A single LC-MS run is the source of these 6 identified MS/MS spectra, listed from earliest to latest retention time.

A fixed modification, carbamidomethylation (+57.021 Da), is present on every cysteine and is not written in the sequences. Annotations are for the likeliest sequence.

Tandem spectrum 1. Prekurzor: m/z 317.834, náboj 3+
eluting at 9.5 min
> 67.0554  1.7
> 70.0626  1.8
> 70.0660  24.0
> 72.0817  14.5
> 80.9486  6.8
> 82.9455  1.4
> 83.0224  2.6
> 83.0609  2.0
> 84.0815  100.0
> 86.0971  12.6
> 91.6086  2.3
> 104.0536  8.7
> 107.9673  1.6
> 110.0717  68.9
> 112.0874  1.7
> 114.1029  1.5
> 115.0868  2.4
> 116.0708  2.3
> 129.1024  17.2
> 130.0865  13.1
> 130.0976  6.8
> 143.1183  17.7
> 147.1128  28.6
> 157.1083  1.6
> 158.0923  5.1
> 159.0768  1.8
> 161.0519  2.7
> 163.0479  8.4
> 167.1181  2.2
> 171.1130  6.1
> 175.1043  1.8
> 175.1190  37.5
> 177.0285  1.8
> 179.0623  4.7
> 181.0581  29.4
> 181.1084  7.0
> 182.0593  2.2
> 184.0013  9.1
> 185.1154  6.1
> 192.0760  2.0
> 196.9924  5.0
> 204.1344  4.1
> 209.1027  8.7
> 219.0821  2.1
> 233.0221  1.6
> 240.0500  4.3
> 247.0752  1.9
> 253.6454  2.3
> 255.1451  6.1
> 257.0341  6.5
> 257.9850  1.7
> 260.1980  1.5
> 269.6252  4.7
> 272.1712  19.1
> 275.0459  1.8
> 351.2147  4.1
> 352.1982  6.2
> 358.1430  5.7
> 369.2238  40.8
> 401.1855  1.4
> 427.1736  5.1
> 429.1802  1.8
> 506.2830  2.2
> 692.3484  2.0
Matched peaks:
- y(1), 175.12
- y(2), 272.17
- y(3), 369.22
- y(3)^2, 185.12
- y(4), 506.28
- y(4)^2, 253.65
- y(6), 692.35
- y(1)-H2O, 157.11
- y(1)-NH3, 158.09
- y(2)-NH3, 255.15
- y(3)-H2O, 351.21
- y(3)-NH3, 352.20
- b(3)-NH3, 358.14
- b(4)-NH3, 429.18
- Imm-P, 70.07
- Imm-K-NH3, 84.08
- Imm-M, 104.05
- Imm-H, 110.07
- Imm-R-NH3, 112.09
Likeliest peptide: KMDAHPPR
Estimated confidence: confident
Not ruled out: none found
Matched intensity: 56%
Cleavages seen: 5 of 7

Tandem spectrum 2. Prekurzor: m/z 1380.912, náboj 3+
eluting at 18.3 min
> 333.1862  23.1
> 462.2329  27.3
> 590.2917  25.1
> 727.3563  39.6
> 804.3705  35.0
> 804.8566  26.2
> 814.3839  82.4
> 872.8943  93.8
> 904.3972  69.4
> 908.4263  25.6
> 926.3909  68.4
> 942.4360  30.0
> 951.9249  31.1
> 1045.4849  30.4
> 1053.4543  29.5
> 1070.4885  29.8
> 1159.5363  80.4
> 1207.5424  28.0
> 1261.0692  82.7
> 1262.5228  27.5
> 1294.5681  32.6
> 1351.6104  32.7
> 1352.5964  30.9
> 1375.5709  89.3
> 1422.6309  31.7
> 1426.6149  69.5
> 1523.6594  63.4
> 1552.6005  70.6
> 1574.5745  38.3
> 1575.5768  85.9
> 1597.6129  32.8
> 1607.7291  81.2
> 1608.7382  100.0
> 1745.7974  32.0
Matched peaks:
- y(3), 333.19
- y(4), 462.23
- y(5), 590.29
- y(6), 727.36
- y(7), 814.38
- y(8), 942.44
- y(9), 1070.49
- y(10), 1207.54
- y(11), 1294.57
- y(12), 1351.61
- y(13), 1422.63
- y(15), 1607.73
- y(15)^2, 804.37
- y(16)^2, 872.89
- y(17)^2, 908.43
- y(18)^2, 951.92
- y(22)^2, 1159.54
- y(9)-NH3, 1053.45
- y(15) iso1, 1608.74
Likeliest peptide: GYSGSQASDNEGHSEDSDTQSVSAHGQAGSHQQSHQESAR
Estimated confidence: fairly confident
Not ruled out: none found
Matched intensity: 51%
Cleavages seen: 16 of 39
Protein: Filaggrin (FLG, P20930)

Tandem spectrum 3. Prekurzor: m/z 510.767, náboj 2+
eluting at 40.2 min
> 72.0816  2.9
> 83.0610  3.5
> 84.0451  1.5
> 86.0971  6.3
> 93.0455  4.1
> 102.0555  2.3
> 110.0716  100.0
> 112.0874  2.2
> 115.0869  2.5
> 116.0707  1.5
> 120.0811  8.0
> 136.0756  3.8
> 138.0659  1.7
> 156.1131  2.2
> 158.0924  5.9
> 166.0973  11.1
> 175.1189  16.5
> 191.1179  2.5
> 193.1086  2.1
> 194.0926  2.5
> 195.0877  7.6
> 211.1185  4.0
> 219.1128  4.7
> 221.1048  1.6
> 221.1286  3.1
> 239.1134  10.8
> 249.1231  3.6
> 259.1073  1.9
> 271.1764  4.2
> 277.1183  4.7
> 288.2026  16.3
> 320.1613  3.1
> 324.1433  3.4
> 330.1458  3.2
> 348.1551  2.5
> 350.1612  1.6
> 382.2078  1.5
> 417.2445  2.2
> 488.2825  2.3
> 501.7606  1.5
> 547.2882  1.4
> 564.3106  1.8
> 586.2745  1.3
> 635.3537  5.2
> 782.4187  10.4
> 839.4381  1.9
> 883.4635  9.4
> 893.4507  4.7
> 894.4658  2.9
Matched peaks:
- y(1), 175.12
- y(2), 288.20
- y(3), 417.24
- y(4), 564.31
- y(5), 635.35
- y(6), 782.42
- y(7), 883.46
- b(2), 239.11
- y(1)-NH3, 158.09
- y(2)-NH3, 271.18
- y(4)-NH3, 547.29
- b(2)-H2O, 221.10
- b(5)-H2O, 586.27
- a(2), 211.12
- precursor-H2O^2, 501.76
- int. FA-CO, 191.12
- int. FA, 219.11
- int. TF-CO, 221.13
- int. TF, 249.12
- int. FE-H2O, 259.11
- int. FE, 277.12
- int. TFA, 320.16
- int. AFE-H2O, 330.15
- int. AFE, 348.16
- Imm-E-H2O, 84.05
- Imm-L/I, 86.10
- Imm-E, 102.06
- Imm-H, 110.07
- Imm-R-NH3, 112.09
- Imm-F, 120.08
Likeliest peptide: HTFAFELR
Estimated confidence: confident
Not ruled out: none found
Matched intensity: 79%
Cleavages seen: 7 of 7
Protein: Mast cell carboxypeptidase A (CPA3, P15088)
Residues: 373-380

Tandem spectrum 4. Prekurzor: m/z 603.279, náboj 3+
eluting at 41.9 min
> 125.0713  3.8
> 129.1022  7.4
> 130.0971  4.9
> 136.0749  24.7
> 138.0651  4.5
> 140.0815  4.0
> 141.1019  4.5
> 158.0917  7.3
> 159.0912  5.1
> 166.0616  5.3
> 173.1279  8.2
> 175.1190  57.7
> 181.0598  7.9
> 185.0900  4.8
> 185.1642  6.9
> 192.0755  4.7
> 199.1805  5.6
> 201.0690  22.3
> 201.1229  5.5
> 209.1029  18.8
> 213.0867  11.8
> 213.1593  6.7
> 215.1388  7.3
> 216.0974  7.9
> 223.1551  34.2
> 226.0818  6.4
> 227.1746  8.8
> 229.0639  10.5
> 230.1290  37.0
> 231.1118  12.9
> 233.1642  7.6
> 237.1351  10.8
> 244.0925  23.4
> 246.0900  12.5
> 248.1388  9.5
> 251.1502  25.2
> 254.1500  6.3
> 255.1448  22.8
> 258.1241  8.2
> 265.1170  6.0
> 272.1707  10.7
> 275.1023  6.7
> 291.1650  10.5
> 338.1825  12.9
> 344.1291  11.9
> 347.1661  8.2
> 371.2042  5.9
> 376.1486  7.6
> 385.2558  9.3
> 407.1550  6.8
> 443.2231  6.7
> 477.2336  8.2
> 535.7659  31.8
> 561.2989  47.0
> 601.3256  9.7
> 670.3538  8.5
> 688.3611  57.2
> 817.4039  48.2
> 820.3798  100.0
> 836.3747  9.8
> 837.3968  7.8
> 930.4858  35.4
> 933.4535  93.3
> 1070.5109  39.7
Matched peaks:
- y(1), 175.12
- y(3), 347.17
- y(5), 561.30
- y(8), 820.38
- y(9), 933.45
- y(10), 1070.51
- y(10)^2, 535.77
- b(2), 246.09
- y(1)-NH3, 158.09
- y(4)-NH3, 443.22
- b(2)-NH3, 229.06
- int. TV-CO, 173.13
- int. TV, 201.12
- int. TL, 215.14
- int. NE-CO, 216.10
- int. HL-CO, 223.16
- int. NE-H2O, 226.08
- int. VH, 237.14
- int. NE, 244.09
- int. HL, 251.15
- int. YT, 265.12
- int. TVH, 338.18
- int. NEY, 407.16
- Imm-Y, 136.07
Likeliest peptide: MNEYTVHLGSDTLGDR
Estimated confidence: fairly confident
Not ruled out: none found
Matched intensity: 55%
Cleavages seen: 7 of 15
Protein: Kallikrein-7 (KLK7, P49862)
Residues: 73-88
Looks chimeric with: QFLESSELPR/2 at m/z 603.31, with y(2) 272.17, y(3) 385.26, y(5) 601.33, y(6) 688.36, y(7) 817.40, y(8) 930.49

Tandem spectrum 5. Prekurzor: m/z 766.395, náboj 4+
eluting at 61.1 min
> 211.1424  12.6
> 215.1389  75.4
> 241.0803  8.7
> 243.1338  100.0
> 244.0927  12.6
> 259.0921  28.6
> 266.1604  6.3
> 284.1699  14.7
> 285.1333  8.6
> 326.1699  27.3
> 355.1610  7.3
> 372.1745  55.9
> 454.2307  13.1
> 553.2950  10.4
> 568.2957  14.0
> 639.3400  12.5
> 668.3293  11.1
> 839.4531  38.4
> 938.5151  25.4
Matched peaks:
- y(2), 284.17
- y(4), 568.30
- y(7), 839.45
- y(8), 938.52
- b(2), 243.13
- b(3), 372.17
- y(2)-H2O, 266.16
- a(2), 215.14
- int. IP, 211.14
- int. EE-H2O, 241.08
- int. DQ, 244.09
- int. EE, 259.09
- int. HF, 285.13
- int. PLD, 326.17
- int. PLDQ, 454.23
- int. PLDQV, 553.30
Likeliest peptide: IEEIPLDQVDIDKENEMLVTVAHFHK
Estimated confidence: fairly confident
Not ruled out: none found
Matched intensity: 94%
Cleavages seen: 6 of 25
Protein: Ubiquitin carboxyl-terminal hydrolase 7 (USP7, Q93009)
Residues: 972-997

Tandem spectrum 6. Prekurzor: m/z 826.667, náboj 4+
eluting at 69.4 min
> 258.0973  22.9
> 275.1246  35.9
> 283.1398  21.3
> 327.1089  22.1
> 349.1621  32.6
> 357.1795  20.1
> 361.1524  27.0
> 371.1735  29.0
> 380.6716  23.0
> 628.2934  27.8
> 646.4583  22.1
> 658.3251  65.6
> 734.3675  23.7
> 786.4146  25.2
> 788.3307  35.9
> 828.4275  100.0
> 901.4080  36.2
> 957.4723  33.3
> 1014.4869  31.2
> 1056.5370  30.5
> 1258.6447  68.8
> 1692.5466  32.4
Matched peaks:
- y(6), 658.33
- y(8), 828.43
- y(9), 957.47
- y(10), 1056.54
- y(12), 1258.64
- b(2), 275.12
- b(6), 628.29
- b(7), 788.33
- b(8), 901.41
- b(9), 1014.49
- int. PAN, 283.14
- int. ICS, 361.15
- int. PIC, 371.17
Likeliest peptide: HHPANACLIPICSLYGAAVTTVEGIGSTHTR
Estimated confidence: fairly confident
Not ruled out: none found
Matched intensity: 71%
Cleavages seen: 10 of 30
Protein: Aldehyde oxidase (AOX1, Q06278)
Residues: 68-98

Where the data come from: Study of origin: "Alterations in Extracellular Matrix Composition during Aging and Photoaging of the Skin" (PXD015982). Sample source (organism): Homo sapiens. Sample details: material: skin, inner arm (sun-protected); extract: cellular fraction (NaCl/CHAPS). Proteolysis: trypsin. Analysis was carried out on LTQ Orbitrap Velos.